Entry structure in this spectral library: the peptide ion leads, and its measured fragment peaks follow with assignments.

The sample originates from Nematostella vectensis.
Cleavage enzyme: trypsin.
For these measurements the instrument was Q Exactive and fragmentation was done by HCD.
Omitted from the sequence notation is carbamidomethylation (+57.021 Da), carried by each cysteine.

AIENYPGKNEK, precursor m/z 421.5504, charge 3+
(97.93;0.06)
(102.06;0.13) "E immonium"
(110.07;0.02)
(112.09;0.02)
(120.08;0.02)
(129.10;0.27) "y1-H2O"
(130.09;0.03) "y1-NH3"
(136.08;0.45) "Y immonium"
(141.10;0.02)
(147.11;0.10) "y1"
(157.06;0.02)
(157.12;0.02)
(157.13;1.00) "a2"
(175.12;0.09)
(181.06;0.02)
(185.13;0.18) "b2"
(199.07;0.07)
(215.14;0.03) "int(IE-CO)"
(216.10;0.10) "int(EN-CO)"
(226.08;0.23) "int(EN-H2O)"
(227.07;0.02)
(230.63;0.03)
(243.13;0.03) "int(IE)"
(244.09;0.36) "int(EN)"
(244.13;0.18)
(250.12;0.09)
(281.08;0.05)
(283.18;0.07) "int(PGK)"
(286.15;0.03)
(295.16;0.23)
(328.18;0.02)
(336.69;0.15) "y6++"
(352.67;0.03)
(357.18;0.03) "int(IEN)"
(361.15;0.06)
(386.18;0.02)
(389.15;0.02) "int(ENY-H2O)"
(390.20;0.10) "y3"
(397.22;0.02) "int(PGKN)"
(407.16;0.02) "int(ENY)"
(417.19;0.14)
(418.22;0.07) "y7++"
(470.24;0.02)
(473.73;0.14)
(487.26;0.25)
(508.25;0.03)
(509.25;0.20)
(522.24;0.02)
(526.26;0.03) "int(PGKNE)"
(530.76;0.27) "y9-H2O++"
(539.76;0.24) "y9++"
(573.78;0.02)
(574.27;0.02)
(575.31;0.09) "y5"
(596.30;0.06) "y10++"
(654.36;0.06) "y6-H2O"
(655.35;0.03) "y6-NH3"
(660.28;0.06)
(661.29;0.07)
(672.37;0.61) "y6"
(816.35;0.02)
(835.43;0.06) "y7"
(949.46;0.02) "y8"
(1112.02;0.02)
Confidence: 99%

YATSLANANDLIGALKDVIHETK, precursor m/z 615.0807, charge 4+
(171.11;0.15) "int(IG)"
(171.15;0.13)
(173.13;0.39) "int(SL-CO)"
(185.13;0.86)
(185.16;0.14)
(186.09;0.25) "int(AN)"
(187.11;0.30)
(189.09;0.13) "int(TS)"
(201.12;0.24) "int(SL)"
(207.11;1.00) "a2"
(228.13;0.19)
(233.16;0.23)
(235.11;0.55) "b2"
(240.13;0.16)
(248.16;0.33) "y2"
(249.16;0.18)
(261.16;0.31)
(268.17;0.30)
(284.16;0.26)
(286.18;0.19)
(336.16;0.17) "b3"
(339.20;0.18)
(353.22;0.17)
(355.20;0.13) "y6-NH3++"
(359.19;0.18) "y3-H2O"
(426.23;0.15)
(428.76;0.19)
(461.27;0.24)
(514.26;0.31) "y4"
(518.26;0.19) "b5-H2O"
(574.33;0.17)
(598.33;0.35)
(605.84;1.00) "y11++"
(637.84;0.44)
(662.39;0.68) "y12++"
(687.38;0.41)
(702.39;0.14)
(711.41;0.22)
(718.93;0.31) "y13++"
(726.42;0.15) "y6"
(732.86;0.16)
(736.91;0.19)
(776.45;0.35) "y14++"
(776.94;0.36)
(780.42;0.46)
(829.96;0.30)
(833.46;0.58) "y15++"
(841.44;0.33) "y7"
(856.52;0.51)
(865.47;0.22)
(868.98;0.33) "y16++"
(874.48;0.43)
(887.53;0.18)
(917.49;0.18) "y17-NH3++"
(926.00;0.33) "y17++"
(953.51;0.15)
(961.52;0.38) "y18++"
(969.53;0.23) "y8"
(1003.52;0.36)
(1116.60;0.31)
(1187.65;0.19)
(1210.67;0.35) "y11"
(1274.67;0.47)
(1373.74;0.15)
Confidence: 99%

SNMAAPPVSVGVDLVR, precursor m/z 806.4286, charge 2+
(120.08;0.25)
(126.41;0.04)
(129.10;0.17)
(130.09;0.07)
(136.08;0.20)
(147.11;0.16)
(159.09;0.07)
(166.06;0.04)
(175.12;0.17) "y1"
(202.08;0.28) "b2"
(240.13;0.05) "int(AAP)"
(246.09;0.04) "int(NM)"
(249.10;0.07)
(251.15;0.23)
(266.13;0.07)
(267.11;0.04)
(273.12;0.04)
(285.16;0.05)
(294.18;0.09) "int(PPV)"
(303.21;0.16)
(333.12;0.21) "b3"
(350.22;0.08)
(359.14;0.08)
(380.19;0.08)
(381.15;0.04)
(381.21;0.18) "int(PPVS)"
(387.13;0.07) "b4-NH3"
(387.27;0.08) "y3"
(399.20;0.11)
(404.16;0.19) "b4"
(423.20;0.17)
(430.17;0.07)
(440.22;0.04)
(452.25;0.08)
(458.17;0.04) "b5-NH3"
(475.20;0.14) "b5"
(520.81;0.04) "y10++"
(551.26;0.20)
(569.34;0.94) "y11++"
(632.34;0.04)
(638.29;0.09)
(646.37;0.04)
(658.39;0.04) "y6"
(663.86;0.28)
(691.38;0.39)
(751.38;0.04)
(784.93;0.05)
(785.42;0.04)
(789.39;0.09)
(797.91;0.09) "precursor-NH3++"
(804.46;0.04)
(808.39;0.14)
(844.49;0.08) "y8"
(858.50;0.04)
(861.49;0.19)
(921.48;0.14)
(974.57;0.10)
(1040.61;0.11) "y10"
(1061.60;0.23)
(1137.66;1.00) "y11"
(1172.64;0.13)
(1189.66;0.08)
(1208.70;0.15) "y12"
(1279.74;0.04) "y13"
Confidence: 99%

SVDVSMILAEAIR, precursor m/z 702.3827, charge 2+
(97.94;0.14)
(104.05;0.06) "M immonium"
(110.07;0.07)
(114.09;0.04)
(120.08;0.28)
(127.09;0.04)
(129.10;0.20)
(136.08;0.16)
(141.10;0.03)
(147.11;0.07)
(157.13;0.04) "int(LA-CO)"
(159.11;1.00) "a2"
(175.12;0.23) "y1"
(185.13;0.05) "int(LA)"
(187.11;0.92) "b2"
(197.13;0.03)
(201.12;0.12)
(210.03;0.04)
(211.11;0.03)
(215.10;0.17) "int(VD)"
(227.10;0.04)
(228.13;0.04)
(229.12;0.18)
(271.08;0.03)
(271.18;0.04) "y2-NH3"
(272.17;0.05)
(284.12;0.06) "b3-H2O"
(288.20;0.03) "y2"
(302.10;0.03)
(302.13;0.98) "b3"
(316.15;0.18)
(359.24;0.14) "y3"
(371.16;0.03)
(373.21;0.11) "a4"
(401.20;0.07) "b4"
(433.18;0.04)
(452.21;0.04)
(488.28;0.15) "y4"
(498.34;0.04)
(499.34;0.05)
(502.19;0.05)
(519.29;0.04)
(559.32;0.36) "y5"
(560.78;0.03)
(583.26;0.04)
(645.33;0.03)
(646.35;0.05)
(672.40;0.66) "y6"
(694.36;0.04)
(748.44;0.17)
(785.49;0.44) "y7"
(817.43;0.04)
(830.47;0.04)
(849.97;0.04)
(852.98;0.04)
(861.49;0.81)
(897.00;0.10)
(916.53;0.32) "y8"
(936.57;0.04)
(953.56;0.04)
(1003.56;0.80) "y9"
(1102.62;0.13) "y10"
(1179.62;0.04)
(1217.65;0.37) "y11"
Confidence: 99%

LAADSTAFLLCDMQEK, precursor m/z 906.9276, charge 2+
(129.10;0.12) "y1-H2O"
(130.09;0.09) "y1-NH3"
(136.08;0.16)
(143.08;0.06) "int(AA)"
(147.11;0.14) "y1"
(157.13;0.53) "a2"
(175.12;0.11)
(185.13;0.95) "b2"
(187.07;0.05) "int(AD)"
(193.10;0.15)
(221.09;0.11)
(242.11;0.14)
(256.17;0.21) "b3"
(258.11;0.26) "int(QE)"
(258.14;0.12) "y2-H2O"
(261.16;0.04) "int(FL)"
(276.06;0.05) "int(CD)"
(276.16;0.10) "y2"
(286.10;0.05)
(329.14;0.05)
(339.13;0.05)
(357.14;0.13)
(371.19;0.30) "b4"
(381.14;0.05)
(386.20;0.09) "y3-H2O"
(387.19;0.16) "y3-NH3"
(389.15;0.05) "int(LCD)"
(404.21;0.20) "y3"
(410.17;0.09)
(428.18;0.15)
(446.19;0.05)
(481.21;0.05)
(488.24;0.05)
(499.21;0.12)
(517.23;0.11)
(523.25;0.12)
(535.17;0.05)
(535.25;0.44) "y4"
(541.26;0.10) "b6-H2O"
(559.27;0.11) "b6"
(594.29;0.06)
(612.30;0.06) "b7-H2O"
(630.31;0.09) "b7"
(650.28;0.29) "y5"
(664.30;0.06)
(706.34;0.05)
(759.36;0.09) "b8-H2O"
(793.29;0.06) "y6-NH3"
(810.31;0.98) "y6"
(862.51;0.05)
(889.44;0.05)
(923.39;0.99) "y7"
(925.39;0.05)
(990.55;0.05)
(1036.48;0.75) "y8"
(1183.55;1.00) "y9"
(1183.80;0.05)
(1254.58;0.56) "y10"
(1334.68;0.11)
(1355.64;0.23) "y11"
(1356.63;0.19)
(1442.66;0.29) "y12"
(1557.68;0.18) "y13"
(1628.74;0.12) "y14"
Confidence: 99%